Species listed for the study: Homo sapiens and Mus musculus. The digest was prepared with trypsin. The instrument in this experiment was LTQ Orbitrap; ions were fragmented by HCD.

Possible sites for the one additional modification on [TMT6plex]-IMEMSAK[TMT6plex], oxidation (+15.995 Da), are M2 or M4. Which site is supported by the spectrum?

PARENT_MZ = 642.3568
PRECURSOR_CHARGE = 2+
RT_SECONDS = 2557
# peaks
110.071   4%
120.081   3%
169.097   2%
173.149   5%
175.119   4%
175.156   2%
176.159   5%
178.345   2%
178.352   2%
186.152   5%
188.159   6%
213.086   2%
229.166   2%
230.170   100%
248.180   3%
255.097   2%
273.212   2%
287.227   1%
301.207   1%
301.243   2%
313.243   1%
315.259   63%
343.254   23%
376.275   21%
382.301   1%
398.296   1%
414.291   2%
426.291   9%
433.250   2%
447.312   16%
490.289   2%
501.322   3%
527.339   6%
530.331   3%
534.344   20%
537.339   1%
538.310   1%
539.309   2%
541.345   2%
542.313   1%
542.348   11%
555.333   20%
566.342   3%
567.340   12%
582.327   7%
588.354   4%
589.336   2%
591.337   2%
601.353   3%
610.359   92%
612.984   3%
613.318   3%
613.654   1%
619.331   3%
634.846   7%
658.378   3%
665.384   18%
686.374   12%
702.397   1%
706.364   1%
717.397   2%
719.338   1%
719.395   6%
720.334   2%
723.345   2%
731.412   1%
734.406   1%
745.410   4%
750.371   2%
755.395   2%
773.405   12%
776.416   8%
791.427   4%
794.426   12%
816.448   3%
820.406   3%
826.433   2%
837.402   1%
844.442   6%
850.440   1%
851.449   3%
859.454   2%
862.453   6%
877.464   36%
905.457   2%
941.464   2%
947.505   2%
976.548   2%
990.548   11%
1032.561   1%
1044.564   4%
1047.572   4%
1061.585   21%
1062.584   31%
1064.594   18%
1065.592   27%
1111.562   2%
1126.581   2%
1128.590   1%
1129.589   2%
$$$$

The peptide is [TMT6plex]-IM[Oxidation]EMSAK[TMT6plex]; the site is M2. Putting the modification on M2 matches b3+ at 619.331, y4+ at 665.384 and y5+ at 794.426; putting it on M4 does not.

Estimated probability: 0.99
Marked peaks: tag ion 230.170 | parent-CH4SO++ 610.359 | a1+ 315.259 | y6-CH4SO+ 877.464 | b1+ 343.254 | y1+ 376.275 | y3+ 534.344 | b3-CH4SO+ 555.333 | y4+ 665.384 | y2+ 447.312 | b4-CH4SO+ 686.374 | b5-CH4SO+ 773.405 | y5+ 794.426 | b2-CH4SO+ 426.291 | y5-H2O+ 776.416 | b6-CH4SO+ 844.442 | b3+ 619.331 | b2+ 490.289 | a3+ 591.337 | b4+ 750.371 | y6+ 941.464 | b5+ 837.402